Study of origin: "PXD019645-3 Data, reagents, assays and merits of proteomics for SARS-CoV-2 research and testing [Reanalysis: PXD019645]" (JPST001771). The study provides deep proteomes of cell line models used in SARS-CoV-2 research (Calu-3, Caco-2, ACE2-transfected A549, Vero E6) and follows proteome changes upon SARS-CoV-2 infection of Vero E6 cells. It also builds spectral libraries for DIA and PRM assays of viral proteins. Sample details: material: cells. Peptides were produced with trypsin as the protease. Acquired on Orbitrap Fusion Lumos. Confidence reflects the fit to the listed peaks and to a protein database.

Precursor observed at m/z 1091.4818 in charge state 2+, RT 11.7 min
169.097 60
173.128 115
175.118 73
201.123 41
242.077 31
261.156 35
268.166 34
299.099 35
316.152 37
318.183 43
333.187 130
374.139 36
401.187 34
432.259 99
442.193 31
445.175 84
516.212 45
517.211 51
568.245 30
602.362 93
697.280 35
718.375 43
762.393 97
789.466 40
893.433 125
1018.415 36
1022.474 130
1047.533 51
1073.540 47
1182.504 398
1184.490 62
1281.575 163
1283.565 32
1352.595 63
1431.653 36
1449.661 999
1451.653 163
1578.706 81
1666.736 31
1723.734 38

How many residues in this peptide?
21 amino acid residues.

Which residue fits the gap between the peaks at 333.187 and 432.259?
A gap of 99.072 fits valine (V), residue mass 99.068.

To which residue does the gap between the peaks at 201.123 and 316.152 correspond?
Difference 115.029, in line with aspartate (D) (residue mass 115.027).

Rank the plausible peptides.
SLDGSGSEPAVC[+57.0215]EMC[+57.0215]GIVGTR
Confidence in the match: 99%

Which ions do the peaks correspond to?
mz,ion
1449.661,y13
1182.504,y10
1281.575,y11
1022.474,y9
333.187,y3
893.433,y8
173.128,a2
432.259,y4
762.393,y7
602.362,y6
1578.706,y14
175.118,y1
1352.595,y12
169.097,internal PA
201.123,b2
316.152,b3
1431.653,y13-H2O
268.166,internal PAV
442.193,b5-H2O

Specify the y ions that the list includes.
y1, y3, y4, y6, y7, y8, y9, y10, y11, y12, y13 and y14.

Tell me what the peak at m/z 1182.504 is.
The ion observed at m/z 1182.504 is y10. It represents the last 10 residues (CEMCGIVGTR), charge 1+.

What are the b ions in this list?
b2 and b3.